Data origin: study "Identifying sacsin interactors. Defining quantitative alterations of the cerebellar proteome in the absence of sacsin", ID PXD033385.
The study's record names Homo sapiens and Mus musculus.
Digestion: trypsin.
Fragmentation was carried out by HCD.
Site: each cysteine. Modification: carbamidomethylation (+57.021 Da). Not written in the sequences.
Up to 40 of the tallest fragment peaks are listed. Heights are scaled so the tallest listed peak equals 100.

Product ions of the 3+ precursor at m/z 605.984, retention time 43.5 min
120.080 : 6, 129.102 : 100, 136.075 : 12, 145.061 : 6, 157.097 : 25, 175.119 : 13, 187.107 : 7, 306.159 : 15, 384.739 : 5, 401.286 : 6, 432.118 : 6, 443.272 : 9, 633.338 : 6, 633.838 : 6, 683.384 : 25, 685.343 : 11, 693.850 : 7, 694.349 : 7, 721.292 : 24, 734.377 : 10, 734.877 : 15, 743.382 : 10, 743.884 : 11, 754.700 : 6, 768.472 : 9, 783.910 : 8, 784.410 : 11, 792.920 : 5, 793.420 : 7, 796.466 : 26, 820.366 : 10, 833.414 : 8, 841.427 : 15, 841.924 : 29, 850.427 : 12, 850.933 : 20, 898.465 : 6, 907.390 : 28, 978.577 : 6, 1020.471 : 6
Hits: {"LIRGDQILSVNGEDMR": "fairly confident, 90%"}
PTMs: none | Formula: C75H130N24O26S | Monoisotopic mass: 1814.9309 Da | Protein match: InaD-like protein (Patj, Q63ZW7) | Protein's organism: Mus musculus | Observed mass: 1814.930 Da | Order not shown by the fragments: L1-Q6, N11-D14
Peak labels: 175.119 (y1), 306.159 (y2), 721.292 (y6), 820.366 (y7), 907.390 (y8), 1020.471 (y9), 683.384 (b6), 796.466 (b7), 978.577 (b9-H2O), 768.472 (a7)